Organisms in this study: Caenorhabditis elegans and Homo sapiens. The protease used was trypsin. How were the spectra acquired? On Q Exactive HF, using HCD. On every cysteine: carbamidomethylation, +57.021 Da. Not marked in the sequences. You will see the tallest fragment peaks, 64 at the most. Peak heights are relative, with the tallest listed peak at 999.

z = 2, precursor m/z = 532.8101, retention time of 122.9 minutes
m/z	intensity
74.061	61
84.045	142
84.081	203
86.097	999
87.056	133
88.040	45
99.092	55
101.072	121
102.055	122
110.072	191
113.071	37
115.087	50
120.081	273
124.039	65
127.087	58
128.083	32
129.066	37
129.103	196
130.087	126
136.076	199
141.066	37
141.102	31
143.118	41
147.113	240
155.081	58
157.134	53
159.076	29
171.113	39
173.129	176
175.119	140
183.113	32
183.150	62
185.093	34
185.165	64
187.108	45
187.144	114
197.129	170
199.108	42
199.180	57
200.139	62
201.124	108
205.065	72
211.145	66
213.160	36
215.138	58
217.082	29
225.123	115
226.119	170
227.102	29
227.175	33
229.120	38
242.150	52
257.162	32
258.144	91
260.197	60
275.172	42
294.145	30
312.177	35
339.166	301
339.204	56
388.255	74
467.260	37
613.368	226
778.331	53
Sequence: [-17.0265]-QLNLPQIQK
Confidence in the match: very strong
PTMs: cyclisation to pyroglutamate on the N-terminus
Chemical formula: C48H81N13O14
Bond coverage: 6 of 8
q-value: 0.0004
Organism: Caenorhabditis elegans
Observed mass: 1063.606 Da
Residues whose order the peaks leave open: Q1-L2, P5-Q6
Peak labels: 84.05 -> a1, 84.08 -> Imm-K-NH3, 86.10 -> Imm-L/I, 87.06 -> Imm-N, 101.07 -> Imm-Q, 129.10 -> y1-H2O, 130.09 -> y1-NH3, 147.11 -> y1, 197.13 -> a2, 225.12 -> b2, 257.16 -> y2-H2O, 258.14 -> y2-NH3, 275.17 -> y2, 339.17 -> b3, 339.20 -> internal LPQ, 388.26 -> y3, 467.26 -> internal PQIQ, 613.37 -> y5